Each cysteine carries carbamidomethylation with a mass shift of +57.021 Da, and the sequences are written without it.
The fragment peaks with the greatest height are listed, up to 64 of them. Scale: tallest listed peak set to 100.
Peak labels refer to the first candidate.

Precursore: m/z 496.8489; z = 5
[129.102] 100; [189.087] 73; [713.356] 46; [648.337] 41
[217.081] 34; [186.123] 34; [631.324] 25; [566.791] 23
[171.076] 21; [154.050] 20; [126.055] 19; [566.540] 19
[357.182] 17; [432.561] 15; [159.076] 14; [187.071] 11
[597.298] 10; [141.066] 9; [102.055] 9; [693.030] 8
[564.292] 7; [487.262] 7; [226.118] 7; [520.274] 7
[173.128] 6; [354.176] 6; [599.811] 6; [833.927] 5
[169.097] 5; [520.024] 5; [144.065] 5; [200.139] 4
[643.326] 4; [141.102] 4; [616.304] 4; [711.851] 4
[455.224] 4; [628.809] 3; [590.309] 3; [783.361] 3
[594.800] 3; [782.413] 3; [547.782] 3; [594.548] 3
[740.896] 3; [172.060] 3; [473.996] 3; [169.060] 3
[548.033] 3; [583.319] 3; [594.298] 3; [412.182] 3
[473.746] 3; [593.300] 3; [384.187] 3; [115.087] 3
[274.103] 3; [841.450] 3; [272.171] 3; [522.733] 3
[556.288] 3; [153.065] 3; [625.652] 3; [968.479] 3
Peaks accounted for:
mz,ion
102.055,immonium E
141.066,int(AS-H2O)
141.102,int(PA-CO)
159.076,int(AS)
169.060,int(EG-H2O)
169.097,int(PA)
186.123,int(GK)
187.071,int(EG)
189.087,a2
200.139,int(AK)
217.081,b2
226.118,int(PQ)
272.171,y2
274.103,b3
357.182,y6(2+)
384.187,int(PASQ)
412.182,int(PQGE)
432.561,y12(3+)
455.224,int(PASQA)
487.262,y4
556.288,y16(3+)
564.292,y10(2+)
583.319,int(PASQAK)
597.298,int(PQGEGK)
599.811,y11(2+)
616.304,y5
631.324,y18(3+)
648.337,y12(2+)
693.030,y20(3+)
713.356,y6
740.896,y14(2+)
833.927,y16(2+)
841.450,y7
Ranked matches:
1. SEGEGKPQGEGKPASQAKPESQPR via the M+1 peak [0.90]
Calculated monoisotopic mass: 2478.2099 Da | Intensity explained: 59% | Bonds covered: 14 of 23 | From protein: Transcription elongation factor A protein-like 3 (TCEAL3, Q969E4) | Organism: Homo sapiens | Neutral mass: 2479.208 Da (M+1 peak)

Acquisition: Sample: Homo sapiens. The sample: method: strong cation exchange fractionation; extract: strong cation exchange peptide fraction; fraction: SCX fraction 5. Proteins were cut into peptides with trypsin. These are HCD spectra.